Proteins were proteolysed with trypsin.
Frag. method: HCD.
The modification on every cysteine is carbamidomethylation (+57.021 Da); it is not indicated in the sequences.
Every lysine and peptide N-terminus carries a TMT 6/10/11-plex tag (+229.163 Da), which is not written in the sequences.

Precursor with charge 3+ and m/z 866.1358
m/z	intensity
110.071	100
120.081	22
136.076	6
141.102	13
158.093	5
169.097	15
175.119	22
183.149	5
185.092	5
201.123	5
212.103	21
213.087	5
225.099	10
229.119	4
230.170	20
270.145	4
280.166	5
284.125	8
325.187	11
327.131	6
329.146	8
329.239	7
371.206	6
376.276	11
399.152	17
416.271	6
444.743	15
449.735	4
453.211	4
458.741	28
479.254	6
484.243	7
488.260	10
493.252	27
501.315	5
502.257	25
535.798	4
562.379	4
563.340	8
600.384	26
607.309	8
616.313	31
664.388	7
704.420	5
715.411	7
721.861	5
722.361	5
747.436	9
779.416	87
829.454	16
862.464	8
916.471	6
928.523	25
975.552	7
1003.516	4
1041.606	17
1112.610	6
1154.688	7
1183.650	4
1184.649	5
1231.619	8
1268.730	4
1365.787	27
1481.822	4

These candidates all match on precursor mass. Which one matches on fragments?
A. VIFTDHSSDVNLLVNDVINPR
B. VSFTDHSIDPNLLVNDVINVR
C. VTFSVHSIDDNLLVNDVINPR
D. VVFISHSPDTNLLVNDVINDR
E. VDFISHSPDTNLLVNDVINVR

B. Match counts for b and y ions: 6 for A, 22 for B, 4 for C, 2 for D and 13 for E.

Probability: 99%
Fragment assignments: y1 +R = 175.119, y4 +INV = 501.315, y5 +V = 600.384, y6 +D = 715.411, y7 +N = 829.454, y8 +V = 928.523, y9 +L = 1041.606, y10 +L = 1154.688, y11 +N = 1268.730, y12 +P = 1365.787, b1 +V = 329.239, b2 +S = 416.271, b3 +F = 563.340, b4 +T = 664.388, b5 +D = 779.416, b6 +H = 916.471, b6^2+ = 458.741, b7 +S = 1003.516, b7^2+ = 502.257, b9 +ID = 1231.619, b9^2+ = 616.313, b11^2+ +PN = 721.861, y1-NH3 = 158.093, y3-NH3 = 371.206, b6-H2O^2+ = 449.735, b7-H2O^2+ = 493.252, b9-H2O^2+ = 607.309, internal DP-CO = 185.092, internal SI = 201.123, internal PN = 212.103, internal DP = 213.087, internal HS = 225.099, internal ID = 229.119, internal PNL = 325.187, internal DPN = 327.131, internal VND = 329.146, internal DHSI = 453.211, immonium H = 110.071, immonium F = 120.081, tag ion = 230.170, b11^2+ isotope = 722.361